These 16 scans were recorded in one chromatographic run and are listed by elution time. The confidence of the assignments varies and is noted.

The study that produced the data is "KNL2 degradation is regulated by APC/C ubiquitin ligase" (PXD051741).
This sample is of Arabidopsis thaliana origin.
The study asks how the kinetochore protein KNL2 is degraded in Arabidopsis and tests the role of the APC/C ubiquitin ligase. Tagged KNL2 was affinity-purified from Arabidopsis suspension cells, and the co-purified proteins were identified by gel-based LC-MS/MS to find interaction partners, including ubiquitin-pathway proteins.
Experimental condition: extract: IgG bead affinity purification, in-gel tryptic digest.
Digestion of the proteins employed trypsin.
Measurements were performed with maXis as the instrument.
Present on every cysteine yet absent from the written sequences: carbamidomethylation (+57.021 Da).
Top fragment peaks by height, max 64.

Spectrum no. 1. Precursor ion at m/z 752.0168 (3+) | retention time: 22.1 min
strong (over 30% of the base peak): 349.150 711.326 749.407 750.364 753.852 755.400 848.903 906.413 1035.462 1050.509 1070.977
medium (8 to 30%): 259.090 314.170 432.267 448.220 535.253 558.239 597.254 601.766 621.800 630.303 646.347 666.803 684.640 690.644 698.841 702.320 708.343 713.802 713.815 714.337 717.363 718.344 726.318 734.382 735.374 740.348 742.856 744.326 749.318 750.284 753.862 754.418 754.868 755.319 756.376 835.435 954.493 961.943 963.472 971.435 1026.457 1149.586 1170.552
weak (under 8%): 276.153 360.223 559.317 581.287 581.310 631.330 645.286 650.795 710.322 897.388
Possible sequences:
  LAEEDPDEIHDDEKKDVEK [good, 90%]
Chemical formula: C94H148N24O40
Fragment ions: 848.903: y14(2+), 1035.462: y17(2+), 906.413: y15(2+), 1070.977: y18(2+), 742.856: y12(2+), 1026.457: y17-H2O(2+), 621.800: y10(2+), 314.170: b3, 690.644: y17(3+), 558.239: b5, 276.153: y2

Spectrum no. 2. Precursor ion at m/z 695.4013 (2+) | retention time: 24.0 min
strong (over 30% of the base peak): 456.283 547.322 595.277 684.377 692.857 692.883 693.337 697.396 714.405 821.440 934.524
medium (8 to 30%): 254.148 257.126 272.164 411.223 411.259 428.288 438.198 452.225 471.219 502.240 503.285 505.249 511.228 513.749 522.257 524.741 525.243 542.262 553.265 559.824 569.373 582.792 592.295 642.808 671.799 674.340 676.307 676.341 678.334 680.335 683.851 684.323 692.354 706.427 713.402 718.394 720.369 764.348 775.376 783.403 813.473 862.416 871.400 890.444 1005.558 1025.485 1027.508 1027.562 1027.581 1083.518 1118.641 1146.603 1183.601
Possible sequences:
  GTLLALHHSATLR [firm, 99%]
Chemical formula: C61H104N20O17
Fragment ions: 684.377: y6, 821.440: y7, 934.524: y8, 547.322: y5, 456.283: b5, 1005.558: y9, 706.427: b7, 254.148: b3-H2O, 411.223: y7(2+), 428.288: a5, 1118.641: y10, 272.164: b3, 503.285: y9(2+), 559.824: y10(2+), 569.373: b6

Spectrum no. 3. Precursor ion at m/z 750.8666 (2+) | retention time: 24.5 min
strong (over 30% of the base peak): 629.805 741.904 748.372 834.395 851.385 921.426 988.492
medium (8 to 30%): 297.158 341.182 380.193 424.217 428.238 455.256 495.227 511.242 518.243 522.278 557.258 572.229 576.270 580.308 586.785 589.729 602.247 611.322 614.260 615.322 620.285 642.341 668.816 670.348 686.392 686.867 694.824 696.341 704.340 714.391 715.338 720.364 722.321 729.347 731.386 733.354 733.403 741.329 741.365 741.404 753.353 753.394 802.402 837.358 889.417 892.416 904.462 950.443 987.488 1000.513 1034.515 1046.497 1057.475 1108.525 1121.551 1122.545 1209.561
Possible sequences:
  LEHSLSDSGTGELR [good, 90%]
Chemical formula: C61H101N19O25
Fragment ions: 921.426: y9, 629.805: y12(2+), 851.385: b8-H2O, 834.395: y8, 580.308: b5, 1122.545: y11 13C, 1034.515: y10, 1121.551: y11, 380.193: b3

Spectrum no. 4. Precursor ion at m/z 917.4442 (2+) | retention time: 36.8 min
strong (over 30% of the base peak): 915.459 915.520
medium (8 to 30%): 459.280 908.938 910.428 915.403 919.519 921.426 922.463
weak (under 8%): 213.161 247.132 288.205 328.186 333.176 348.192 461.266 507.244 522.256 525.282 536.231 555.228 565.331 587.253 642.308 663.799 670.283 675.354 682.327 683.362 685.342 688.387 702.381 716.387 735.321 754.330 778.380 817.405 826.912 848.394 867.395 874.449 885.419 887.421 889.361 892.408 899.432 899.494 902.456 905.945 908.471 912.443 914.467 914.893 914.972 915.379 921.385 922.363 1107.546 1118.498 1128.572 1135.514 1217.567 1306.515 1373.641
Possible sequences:
  LAGATADVHCYDVLSNK [good, 90%]
Chemical formula: C78H124N22O27S
Fragment ions: 908.938: precursor-NH3(2+), 1373.641: b13, 1135.514: y9, 348.192: y3, 1217.567: y10-NH3, 461.266: y4, 675.354: y6, 1118.498: y9-NH3

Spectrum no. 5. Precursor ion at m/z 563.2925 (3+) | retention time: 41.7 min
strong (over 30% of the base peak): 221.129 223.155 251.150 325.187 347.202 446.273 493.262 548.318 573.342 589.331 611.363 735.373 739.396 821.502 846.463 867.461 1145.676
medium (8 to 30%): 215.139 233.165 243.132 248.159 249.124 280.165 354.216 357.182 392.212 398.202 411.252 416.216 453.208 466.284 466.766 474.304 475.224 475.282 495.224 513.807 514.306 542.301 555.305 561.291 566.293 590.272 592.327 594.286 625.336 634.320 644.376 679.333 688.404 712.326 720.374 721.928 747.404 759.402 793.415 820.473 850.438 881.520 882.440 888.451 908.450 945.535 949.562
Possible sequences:
  TFLDEHVSAVNNLTK [firm, 99%]
Chemical formula: C74H118N20O25
Fragment ions: 846.463: y8, 221.129: a2, 589.331: y5, 720.374: y13(2+), 945.535: y9, 475.282: y4, 248.159: y2, 249.124: b2, 688.404: y6

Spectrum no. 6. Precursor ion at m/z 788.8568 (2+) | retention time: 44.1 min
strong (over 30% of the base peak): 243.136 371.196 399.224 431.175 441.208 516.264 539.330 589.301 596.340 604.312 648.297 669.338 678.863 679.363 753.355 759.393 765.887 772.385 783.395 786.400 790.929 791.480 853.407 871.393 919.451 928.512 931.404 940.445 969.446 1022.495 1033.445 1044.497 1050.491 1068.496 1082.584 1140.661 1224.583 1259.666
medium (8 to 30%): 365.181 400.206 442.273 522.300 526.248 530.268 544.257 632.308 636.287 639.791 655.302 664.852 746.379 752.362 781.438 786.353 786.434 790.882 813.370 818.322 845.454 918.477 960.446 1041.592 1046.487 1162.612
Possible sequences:
  SVEDIYGLM[+15.9949]CM[+15.9949]VK [good, 90%]
Chemical formula: C66H109N15O23S3
Fragment ions: 1033.445: y8, 516.264: a5, 431.175: b4, 544.257: b5, 813.370: y6, 526.248: b5-H2O, 636.287: y5-CH4SO

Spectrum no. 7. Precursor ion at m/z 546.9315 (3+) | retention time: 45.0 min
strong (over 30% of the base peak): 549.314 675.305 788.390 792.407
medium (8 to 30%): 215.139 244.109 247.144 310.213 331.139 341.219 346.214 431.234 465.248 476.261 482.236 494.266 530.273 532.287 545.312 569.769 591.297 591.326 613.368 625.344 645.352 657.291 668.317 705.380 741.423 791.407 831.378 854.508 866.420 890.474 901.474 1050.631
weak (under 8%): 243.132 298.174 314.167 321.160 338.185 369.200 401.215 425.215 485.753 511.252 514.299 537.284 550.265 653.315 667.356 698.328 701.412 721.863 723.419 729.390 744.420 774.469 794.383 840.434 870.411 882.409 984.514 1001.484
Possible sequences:
  NWTVHGLYWGSYR [good, 90%]
Chemical formula: C78H103N21O19
Fragment ions: 482.236: y4, 668.317: y5, 831.378: y6, 569.769: y9(2+), 1001.484: y8, 321.160: y2-NH3, 338.185: y2, 425.215: y3

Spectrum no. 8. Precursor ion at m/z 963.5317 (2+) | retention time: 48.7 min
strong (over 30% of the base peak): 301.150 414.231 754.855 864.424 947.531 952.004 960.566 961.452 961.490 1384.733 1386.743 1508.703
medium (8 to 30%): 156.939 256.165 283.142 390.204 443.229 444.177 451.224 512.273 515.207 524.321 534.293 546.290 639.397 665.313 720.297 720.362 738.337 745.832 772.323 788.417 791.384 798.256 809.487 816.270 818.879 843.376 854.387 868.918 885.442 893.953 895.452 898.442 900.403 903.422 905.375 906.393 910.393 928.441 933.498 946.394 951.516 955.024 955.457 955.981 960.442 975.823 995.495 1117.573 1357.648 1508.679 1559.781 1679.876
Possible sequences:
  ATQLKPAVTIDLEELER [good, 90%]
Chemical formula: C84H144N22O29
Fragment ions: 1384.733: y12, 414.231: b4, 301.150: b3, 955.024: precursor-NH3(2+), 283.142: b3-H2O, 1117.573: y9, 788.417: y6, 524.321: b5-H2O, 809.487: b8, 546.290: y4, 885.442: y7-H2O

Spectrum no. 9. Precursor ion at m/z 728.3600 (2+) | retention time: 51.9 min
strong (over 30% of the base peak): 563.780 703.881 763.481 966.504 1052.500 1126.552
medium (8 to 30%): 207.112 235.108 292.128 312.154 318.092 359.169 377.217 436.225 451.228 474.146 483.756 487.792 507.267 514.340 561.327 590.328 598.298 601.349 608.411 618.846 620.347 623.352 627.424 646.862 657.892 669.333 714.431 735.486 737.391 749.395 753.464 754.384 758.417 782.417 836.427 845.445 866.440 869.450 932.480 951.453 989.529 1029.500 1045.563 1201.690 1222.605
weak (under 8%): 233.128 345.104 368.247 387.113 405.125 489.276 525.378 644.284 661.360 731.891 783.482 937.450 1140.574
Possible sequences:
  DTIPYENSFLTR [good, 90%]
Chemical formula: C65H98N16O22
Fragment ions: 1126.552: y9, 563.780: y9(2+), 866.440: y7, 1029.500: y8, 1222.605: y10-NH3, 737.391: y6, 312.154: b3-H2O, 623.352: y5
Another precursor seems to contribute: SDDSSPSIAFFER, charge 2, m/z 729.33; its peaks: 318.092: b3, 405.125: b4, 451.228: y3, 598.298: y4, 669.333: y5, 782.417: y6, 869.450: y7, 966.504: y8, 1140.574: y10

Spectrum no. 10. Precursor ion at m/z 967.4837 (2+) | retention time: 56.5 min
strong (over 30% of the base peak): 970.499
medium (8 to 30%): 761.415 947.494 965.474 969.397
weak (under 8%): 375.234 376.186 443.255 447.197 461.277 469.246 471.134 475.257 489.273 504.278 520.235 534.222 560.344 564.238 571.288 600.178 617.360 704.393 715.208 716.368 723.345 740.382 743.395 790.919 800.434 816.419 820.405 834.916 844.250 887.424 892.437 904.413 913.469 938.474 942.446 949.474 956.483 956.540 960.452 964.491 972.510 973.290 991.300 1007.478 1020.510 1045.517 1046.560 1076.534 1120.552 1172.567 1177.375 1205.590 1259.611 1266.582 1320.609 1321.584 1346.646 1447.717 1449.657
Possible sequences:
  LFDIVSSPLASFHESER [good, 90%]
Chemical formula: C87H132N22O28
Fragment ions: 1172.567: y10, 1346.646: y12, 489.273: b4, 1259.611: y11, 376.186: b3, 461.277: a4, 723.345: y13(2+), 520.235: y4

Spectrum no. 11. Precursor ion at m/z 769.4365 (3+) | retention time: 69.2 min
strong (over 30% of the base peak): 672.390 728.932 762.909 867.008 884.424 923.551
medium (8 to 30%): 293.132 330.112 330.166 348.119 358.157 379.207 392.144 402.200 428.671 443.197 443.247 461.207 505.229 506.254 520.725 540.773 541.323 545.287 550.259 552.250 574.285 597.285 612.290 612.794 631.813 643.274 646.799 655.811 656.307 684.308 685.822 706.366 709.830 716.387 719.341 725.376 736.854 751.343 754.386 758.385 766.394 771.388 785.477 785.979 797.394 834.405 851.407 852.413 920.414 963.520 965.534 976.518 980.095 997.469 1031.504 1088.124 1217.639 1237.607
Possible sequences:
  MDTLLYLLVYPQRPLLTTR [firm, 99%]
Chemical formula: C107H176N26O28S; Species: Arabidopsis thaliana
Fragment ions: 867.008: y14(2+), 923.551: y15(2+), 728.932: y12(2+), 672.390: y11(2+), 1088.124: y18(2+), 785.979: y13(2+) 13C, 785.477: y13(2+), 330.112: b3-H2O, 348.119: b3, 965.534: b16(2+), 461.207: b4, 541.323: y9(2+), 443.197: b4-H2O, 719.341: b6-H2O, 980.095: y16(2+), 330.166: int(DTL), 574.285: b5, 443.247: int(DTLL), 963.520: b8
Another precursor seems to contribute: FEDLFSLSSMGFR, charge 2, m/z 768.36; its peaks: 379.207: y3, 392.144: b3, 505.229: b4, 684.308: y6, 797.394: y7, 852.413: b7, 884.424: y8

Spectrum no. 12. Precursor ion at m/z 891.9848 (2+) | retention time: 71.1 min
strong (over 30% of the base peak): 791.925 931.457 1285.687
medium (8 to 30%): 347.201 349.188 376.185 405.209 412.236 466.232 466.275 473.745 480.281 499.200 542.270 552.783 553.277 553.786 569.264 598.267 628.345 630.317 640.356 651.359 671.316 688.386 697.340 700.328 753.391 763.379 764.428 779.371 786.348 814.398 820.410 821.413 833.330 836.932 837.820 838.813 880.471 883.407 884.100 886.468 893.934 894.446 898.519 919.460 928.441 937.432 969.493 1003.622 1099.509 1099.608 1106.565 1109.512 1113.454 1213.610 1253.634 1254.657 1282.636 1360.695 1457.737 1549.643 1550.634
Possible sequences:
  SLPTVWSNPLIDALEK [good, 90%]
Chemical formula: C82H131N19O25
Fragment ions: 791.925: y14(2+), 1285.687: y11, 1099.608: y10, 480.281: b5-H2O, 898.519: y8, 753.391: b7-H2O, 688.386: y6

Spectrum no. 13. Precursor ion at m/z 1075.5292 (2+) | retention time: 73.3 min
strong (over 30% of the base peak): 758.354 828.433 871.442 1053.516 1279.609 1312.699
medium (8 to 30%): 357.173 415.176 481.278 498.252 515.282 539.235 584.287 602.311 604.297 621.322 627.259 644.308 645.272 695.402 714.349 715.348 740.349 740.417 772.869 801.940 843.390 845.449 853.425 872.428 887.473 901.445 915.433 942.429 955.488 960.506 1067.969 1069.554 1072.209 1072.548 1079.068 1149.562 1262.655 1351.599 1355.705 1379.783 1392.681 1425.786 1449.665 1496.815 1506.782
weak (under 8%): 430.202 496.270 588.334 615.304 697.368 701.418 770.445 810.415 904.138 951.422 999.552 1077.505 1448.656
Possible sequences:
  IEGDETILPEPIQMDFFR [good, 90%]
Chemical formula: C97H148N22O31S
Fragment ions: 1279.609: y10, 871.442: b8, 758.354: b7, 1053.516: y8, 740.349: b7-H2O, 1392.681: y11, 627.259: b6-H2O, 584.287: y4, 645.272: b6, 843.390: y6, 853.425: b8-H2O, 415.176: b4

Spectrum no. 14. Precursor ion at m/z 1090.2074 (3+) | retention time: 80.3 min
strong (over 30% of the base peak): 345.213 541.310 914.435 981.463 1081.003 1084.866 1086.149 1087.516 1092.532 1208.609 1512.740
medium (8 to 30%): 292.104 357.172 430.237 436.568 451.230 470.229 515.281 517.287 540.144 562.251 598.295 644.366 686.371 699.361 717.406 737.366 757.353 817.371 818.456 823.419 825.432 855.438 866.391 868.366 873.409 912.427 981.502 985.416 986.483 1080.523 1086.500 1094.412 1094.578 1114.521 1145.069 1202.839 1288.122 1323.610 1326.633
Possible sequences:
  SDGPITWNELISQAYAQSVNLSASDLYTPK [good, 90%]
Chemical formula: C145H222N36O50
Fragment ions: 345.213: y3, 1208.609: y11, 1512.740: b14, 470.229: b5, 757.353: b7, 981.502: y9, 1094.578: y10, 823.419: y7

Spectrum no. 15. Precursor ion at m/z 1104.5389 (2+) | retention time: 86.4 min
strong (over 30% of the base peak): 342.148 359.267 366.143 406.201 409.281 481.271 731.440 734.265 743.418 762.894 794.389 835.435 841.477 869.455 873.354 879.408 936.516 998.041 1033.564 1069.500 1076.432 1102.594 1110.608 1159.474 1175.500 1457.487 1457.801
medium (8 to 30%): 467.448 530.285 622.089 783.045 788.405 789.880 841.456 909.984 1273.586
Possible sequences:
  GMGEDNFPDLVPWLFETLK [tentative, 60%]
  other [tentative, 40%]
Fragment ions: 1457.801: y12, 1033.564: y8, 1175.500: b11, 1076.432: b10, 936.516: y7

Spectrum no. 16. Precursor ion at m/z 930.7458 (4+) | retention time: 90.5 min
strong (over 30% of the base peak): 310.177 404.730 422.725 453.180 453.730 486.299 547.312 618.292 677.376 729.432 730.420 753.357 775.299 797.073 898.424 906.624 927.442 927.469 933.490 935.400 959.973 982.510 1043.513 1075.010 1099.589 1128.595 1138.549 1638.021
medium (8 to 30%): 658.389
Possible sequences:
  WQAELAQVALELIGIVTNSGHATTLTASDAATPTLR [tentative, 60%]
  other [tentative, 40%]
Fragment ions: 486.299: y4, 729.432: y7, 422.725: y8(2+), 1099.589: y22(2+), 658.389: y6